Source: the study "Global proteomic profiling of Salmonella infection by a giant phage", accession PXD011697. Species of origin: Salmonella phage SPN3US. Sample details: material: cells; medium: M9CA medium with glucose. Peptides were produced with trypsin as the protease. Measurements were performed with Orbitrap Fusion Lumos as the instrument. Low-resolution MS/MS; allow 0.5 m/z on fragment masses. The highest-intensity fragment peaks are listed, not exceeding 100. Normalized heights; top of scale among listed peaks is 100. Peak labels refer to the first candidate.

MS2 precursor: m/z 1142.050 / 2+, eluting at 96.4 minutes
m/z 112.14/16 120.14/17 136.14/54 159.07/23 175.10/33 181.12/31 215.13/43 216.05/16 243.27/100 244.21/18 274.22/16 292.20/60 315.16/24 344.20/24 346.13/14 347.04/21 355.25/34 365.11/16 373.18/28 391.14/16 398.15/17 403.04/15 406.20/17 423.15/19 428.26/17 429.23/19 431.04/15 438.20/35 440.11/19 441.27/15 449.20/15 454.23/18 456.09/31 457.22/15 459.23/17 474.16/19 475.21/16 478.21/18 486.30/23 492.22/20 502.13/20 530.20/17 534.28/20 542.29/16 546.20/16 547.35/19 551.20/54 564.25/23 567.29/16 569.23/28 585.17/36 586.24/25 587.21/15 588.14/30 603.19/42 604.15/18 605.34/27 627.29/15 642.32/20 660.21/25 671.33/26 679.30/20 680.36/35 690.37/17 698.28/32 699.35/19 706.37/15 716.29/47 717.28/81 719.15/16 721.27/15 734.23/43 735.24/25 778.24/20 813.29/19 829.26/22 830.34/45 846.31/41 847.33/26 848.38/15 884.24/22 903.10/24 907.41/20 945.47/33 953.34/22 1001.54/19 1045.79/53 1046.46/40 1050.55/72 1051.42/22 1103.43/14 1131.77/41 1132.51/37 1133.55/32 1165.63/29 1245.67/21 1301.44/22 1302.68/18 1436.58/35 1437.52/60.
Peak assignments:
564.25  y5
679.30  y6
778.24  y7
907.41  y8
1436.58  y13
373.18  b4
734.23  b7
1132.51  b11
1245.67  b12
546.20  y5-H2O
502.13  b5-H2O
603.19  b6-H2O
716.29  b7-H2O
829.26  b8-H2O
159.07  a2
492.22  a5
706.37  a7
120.14  imm(F)
604.15  b6-H2O iso1
735.24  b7 iso1
1133.55  b11 iso1
Match: EGADFTLIPTSLMEVDQTGMK - 0.98
Formula: C98H159N23O35S2
Matched intensity: 20%
Bonds covered: 9 of 20
Order not shown by the fragments: E1-D4, F5-L7, P9-S11, Q17-K21